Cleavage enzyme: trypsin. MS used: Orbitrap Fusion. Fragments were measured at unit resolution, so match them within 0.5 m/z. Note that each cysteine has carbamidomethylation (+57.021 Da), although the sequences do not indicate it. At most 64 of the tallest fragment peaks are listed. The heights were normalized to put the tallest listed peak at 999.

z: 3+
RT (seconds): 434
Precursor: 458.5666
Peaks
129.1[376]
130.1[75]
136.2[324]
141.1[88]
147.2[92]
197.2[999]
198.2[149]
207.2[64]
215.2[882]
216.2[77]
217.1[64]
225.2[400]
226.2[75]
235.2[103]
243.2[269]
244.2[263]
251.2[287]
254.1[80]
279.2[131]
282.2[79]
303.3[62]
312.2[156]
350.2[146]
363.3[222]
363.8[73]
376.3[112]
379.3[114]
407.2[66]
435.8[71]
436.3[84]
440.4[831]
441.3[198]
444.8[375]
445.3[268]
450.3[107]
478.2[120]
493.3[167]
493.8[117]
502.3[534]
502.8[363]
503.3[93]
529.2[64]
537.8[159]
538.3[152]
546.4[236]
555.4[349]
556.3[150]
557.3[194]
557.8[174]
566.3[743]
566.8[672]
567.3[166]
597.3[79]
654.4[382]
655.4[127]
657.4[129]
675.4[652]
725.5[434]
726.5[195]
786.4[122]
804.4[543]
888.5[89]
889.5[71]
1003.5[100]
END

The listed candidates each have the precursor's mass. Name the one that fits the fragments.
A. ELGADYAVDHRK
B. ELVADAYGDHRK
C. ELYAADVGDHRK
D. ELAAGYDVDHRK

Answer: A, ELGADYAVDHRK. Matched ions (b and y): 14 for A, 6 for B, 6 for C and 7 for D.

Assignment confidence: near certain, 99%
Fragment assignments:
y(1)-H2O 129.1
imm Y 136.2
y(1) 147.2
a(2) 215.2
b(2)-H2O 225.2
b(2) 243.2
b(3)-H2O 282.2
y(2) 303.3
y(6)^2 363.3
y(7)-H2O^2 435.8
y(3) 440.4
y(3)+i 441.3
y(7)^2 444.8
y(8)-H2O^2 493.3
y(8)^2 502.3
y(9)^2 537.8
y(4) 555.4
y(4)+i 556.3
y(10)-H2O^2 557.3
y(10)^2 566.3
y(5) 654.4
y(5)+i 655.4
y(6) 725.5
y(6)+i 726.5
y(7) 888.5
y(8) 1003.5